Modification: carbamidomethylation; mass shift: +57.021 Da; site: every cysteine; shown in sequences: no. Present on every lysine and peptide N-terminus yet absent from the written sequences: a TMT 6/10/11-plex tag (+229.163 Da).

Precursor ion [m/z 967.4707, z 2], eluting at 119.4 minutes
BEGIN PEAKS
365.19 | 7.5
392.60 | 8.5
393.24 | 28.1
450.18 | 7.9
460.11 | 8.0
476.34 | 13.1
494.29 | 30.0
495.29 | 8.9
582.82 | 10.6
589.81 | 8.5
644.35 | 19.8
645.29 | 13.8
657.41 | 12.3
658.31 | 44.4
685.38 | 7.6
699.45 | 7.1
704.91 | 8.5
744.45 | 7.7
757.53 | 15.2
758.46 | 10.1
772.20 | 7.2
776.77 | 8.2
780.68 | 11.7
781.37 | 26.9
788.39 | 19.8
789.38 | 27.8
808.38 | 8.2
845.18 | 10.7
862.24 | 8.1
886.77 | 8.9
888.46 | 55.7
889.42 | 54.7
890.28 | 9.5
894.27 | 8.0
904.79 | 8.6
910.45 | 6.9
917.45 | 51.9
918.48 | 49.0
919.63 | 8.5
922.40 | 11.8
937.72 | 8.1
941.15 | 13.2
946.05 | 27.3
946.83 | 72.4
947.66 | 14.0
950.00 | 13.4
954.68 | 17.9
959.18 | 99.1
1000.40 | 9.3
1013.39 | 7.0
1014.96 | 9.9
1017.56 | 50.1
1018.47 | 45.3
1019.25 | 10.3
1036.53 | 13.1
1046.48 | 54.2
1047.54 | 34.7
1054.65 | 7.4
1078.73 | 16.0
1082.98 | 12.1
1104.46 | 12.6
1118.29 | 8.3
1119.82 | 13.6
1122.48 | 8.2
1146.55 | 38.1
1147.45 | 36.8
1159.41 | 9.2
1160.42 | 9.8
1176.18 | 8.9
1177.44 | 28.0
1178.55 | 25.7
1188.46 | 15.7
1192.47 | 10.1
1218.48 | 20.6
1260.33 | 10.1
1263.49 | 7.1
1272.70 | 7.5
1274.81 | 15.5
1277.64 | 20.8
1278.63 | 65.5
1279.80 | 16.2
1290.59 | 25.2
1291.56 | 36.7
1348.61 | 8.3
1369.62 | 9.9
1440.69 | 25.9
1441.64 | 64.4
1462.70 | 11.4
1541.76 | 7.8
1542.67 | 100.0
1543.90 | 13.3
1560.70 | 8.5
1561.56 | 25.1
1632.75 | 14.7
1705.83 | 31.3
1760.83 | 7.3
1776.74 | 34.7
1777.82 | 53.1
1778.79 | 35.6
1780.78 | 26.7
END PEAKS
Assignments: y7+ = 644.35; y8+ +L = 757.53; y9+ +M = 888.46; y10+ +E = 1017.56; y11+ +E = 1146.55; y12+ +M = 1277.64; y13+ +Y = 1440.69; y14+ +T = 1541.76; b1+ +Y = 393.24; b2+ +T = 494.29; b3+ +Y = 657.41; b4+ +M = 788.39; b5+ +E = 917.45; b6+ +E = 1046.48; b7+ +M = 1177.44; b8+ +L = 1290.59; b11+ +GNV = 1560.70; b2-H2O+ = 476.34; b7-H2O+ = 1159.41; b8-H2O+ = 1272.70; b11-H2O+ = 1542.67; a1+ = 365.19; b2+ M+1 = 495.29; b6+ M+1 = 1047.54; b7+ M+1 = 1178.55
Peptide call: YTYMEEMLGNVAGAR
Reliability: 99%
Mods: only the fixed ones
Molecular formula: C81[13C]4H133N20[15N]O26S2
Calculated monoisotopic mass: 1932.9277 Da
Precursor mass error: -0.4 ppm
Backbone bonds with an ion: 9 of 14
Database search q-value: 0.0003
Protein match: Crooked neck-like protein 1 (CRNKL1, Q9BZJ0)
Order taken from the database: G9-V11, A12-R15

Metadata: The sample material stems from Homo sapiens. Protease: trypsin. Mass spectrometer: Orbitrap Fusion Lumos. Fragmentation method: CID. Expect fragment mass errors of up to 0.5 m/z.